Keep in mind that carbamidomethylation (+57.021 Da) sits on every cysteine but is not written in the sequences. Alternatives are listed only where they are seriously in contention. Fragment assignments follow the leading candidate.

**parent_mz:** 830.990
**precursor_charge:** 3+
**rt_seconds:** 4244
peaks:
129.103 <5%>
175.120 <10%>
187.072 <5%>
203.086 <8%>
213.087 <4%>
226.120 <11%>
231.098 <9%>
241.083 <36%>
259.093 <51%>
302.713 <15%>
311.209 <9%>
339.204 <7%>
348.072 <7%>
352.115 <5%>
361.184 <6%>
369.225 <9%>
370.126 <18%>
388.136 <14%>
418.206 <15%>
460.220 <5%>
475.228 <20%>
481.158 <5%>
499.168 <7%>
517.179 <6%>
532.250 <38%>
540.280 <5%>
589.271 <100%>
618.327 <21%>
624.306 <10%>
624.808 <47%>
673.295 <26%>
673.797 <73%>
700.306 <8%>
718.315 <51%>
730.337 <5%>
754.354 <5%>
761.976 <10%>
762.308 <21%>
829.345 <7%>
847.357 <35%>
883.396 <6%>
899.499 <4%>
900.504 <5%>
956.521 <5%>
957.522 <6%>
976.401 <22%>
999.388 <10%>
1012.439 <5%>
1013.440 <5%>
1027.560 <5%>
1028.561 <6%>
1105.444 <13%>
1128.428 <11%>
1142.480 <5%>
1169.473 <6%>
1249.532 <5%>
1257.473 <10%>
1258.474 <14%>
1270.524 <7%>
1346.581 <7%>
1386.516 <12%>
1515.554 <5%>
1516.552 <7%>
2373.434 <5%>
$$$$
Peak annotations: y7+ 589.27 | internal-EE 259.09 | y8+ 718.32 | y6+ 532.25 | internal-EE-H2O 241.08 | y9+ 847.36 | y10+ 976.40 | y5+ 475.23 | internal-EEE-H2O 370.13 | y4+ 418.21 | internal-EEE 388.14 | b12+ isotope 1258.47 | y11+ 1105.44 | b13+ 1386.52 | b11+ 1128.43 | b3+ 226.12 | b10+ 999.39 | b12+ 1257.47 | y1+ 175.12 | a4+ 311.21 | internal-EE-CO 231.10 | y8-H2O+ 700.31 | b4+ 339.20 | b14+ isotope 1516.55 | y9-H2O+ 829.35 | y3+ 361.18 | internal-EEEE 517.18 | b14+ 1515.55 | internal-EG 187.07 | b7+ 540.28
Best match: AGPLGGSSY[Phospho]EEEEEEEEGGGGGER
Reliability: 70%
Competing matches: AGPLGGSS[Phospho]YEEEEEEEEGGGGGER, probability 25%
Positional isomers that this scan does not fully resolve.
Taxon: Homo sapiens
Neutral mass: 2489.948 Da

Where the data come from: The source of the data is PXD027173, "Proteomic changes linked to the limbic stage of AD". The sample was sourced from Homo sapiens. Sample details: material: brain tissue, perirhinal cortex; clinical group: Alzheimer's disease (Braak stage III-IV); extract: Fe(III)-IMAC phosphopeptide enrichment. Digestion was done with trypsin. Fragmentation: HCD; instrument: Q Exactive HF.